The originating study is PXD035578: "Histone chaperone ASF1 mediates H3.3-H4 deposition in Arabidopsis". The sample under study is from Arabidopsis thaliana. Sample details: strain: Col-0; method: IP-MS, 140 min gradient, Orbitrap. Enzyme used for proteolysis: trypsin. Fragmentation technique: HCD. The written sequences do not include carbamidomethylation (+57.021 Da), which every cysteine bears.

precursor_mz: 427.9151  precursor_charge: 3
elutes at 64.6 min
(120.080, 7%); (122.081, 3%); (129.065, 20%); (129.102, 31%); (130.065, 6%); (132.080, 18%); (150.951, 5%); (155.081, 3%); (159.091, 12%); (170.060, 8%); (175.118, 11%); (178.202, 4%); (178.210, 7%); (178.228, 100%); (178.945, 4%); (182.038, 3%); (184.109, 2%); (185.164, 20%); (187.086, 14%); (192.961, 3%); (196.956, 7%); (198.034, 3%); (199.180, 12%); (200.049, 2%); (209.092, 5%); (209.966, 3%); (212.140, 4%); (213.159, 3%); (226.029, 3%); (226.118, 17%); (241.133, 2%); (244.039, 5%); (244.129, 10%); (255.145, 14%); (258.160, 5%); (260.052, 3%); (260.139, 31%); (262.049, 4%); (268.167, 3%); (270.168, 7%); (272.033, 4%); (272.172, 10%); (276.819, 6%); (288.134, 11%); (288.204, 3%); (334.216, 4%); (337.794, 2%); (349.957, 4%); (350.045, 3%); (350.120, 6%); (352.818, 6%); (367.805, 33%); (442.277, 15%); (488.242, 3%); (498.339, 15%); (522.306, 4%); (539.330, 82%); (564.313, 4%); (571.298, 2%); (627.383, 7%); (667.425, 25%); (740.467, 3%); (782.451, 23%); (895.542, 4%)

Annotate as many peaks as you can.
y1 +R = 175.12; y2 +P = 272.17; y4 +GL = 442.28; y5 +P = 539.33; y5++ = 270.17; y6 +K = 667.43; y6++ = 334.22; y7 +D = 782.45; y8 +I = 895.54; b2 +TW = 288.13; y2-NH3 = 255.15; y5-NH3 = 522.31; a2 = 260.14; internal PGL = 268.17; imm. W = 159.09

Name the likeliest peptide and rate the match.
TWVIDKPGLPR
Confidence in the match: 0.99

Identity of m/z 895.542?
Ion y8 is the peak at m/z 895.542: the last 8 residues (IDKPGLPR), charge 1+.